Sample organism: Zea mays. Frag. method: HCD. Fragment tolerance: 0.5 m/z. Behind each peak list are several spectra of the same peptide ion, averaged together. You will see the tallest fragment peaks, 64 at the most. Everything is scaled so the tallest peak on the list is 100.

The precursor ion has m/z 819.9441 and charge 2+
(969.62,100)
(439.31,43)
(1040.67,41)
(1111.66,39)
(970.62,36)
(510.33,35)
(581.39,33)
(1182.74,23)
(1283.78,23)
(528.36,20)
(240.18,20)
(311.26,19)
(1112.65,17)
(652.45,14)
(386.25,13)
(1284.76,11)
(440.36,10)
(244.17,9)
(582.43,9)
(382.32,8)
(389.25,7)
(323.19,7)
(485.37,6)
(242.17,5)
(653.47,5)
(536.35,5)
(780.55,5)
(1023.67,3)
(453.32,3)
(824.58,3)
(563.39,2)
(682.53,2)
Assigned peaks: 389.25 [y3], 969.62 [y9], 1040.67 [y10], 1111.66 [y11], 1182.74 [y12], 1283.78 [y13], 528.36 [b7], 244.17 [y2-NH3], 1023.67 [y10-NH3], 439.31 [b6-H2O], 510.33 [b7-H2O], 581.39 [b8-H2O], 652.45 [b9-H2O], 440.36 [b6-H2O 13C], 582.43 [b8-H2O 13C], 653.47 [b9-H2O 13C], 970.62 [y9 13C], 1112.65 [y11 13C], 1284.76 [y13 13C]
Possible identities: {"AAAAATAAAPAAVELQNK": 0.90}
Mods: none
Calculated monoisotopic mass: 1637.8737 Da
Matched intensity: 83%
Backbone bonds with an ion: 6 of 17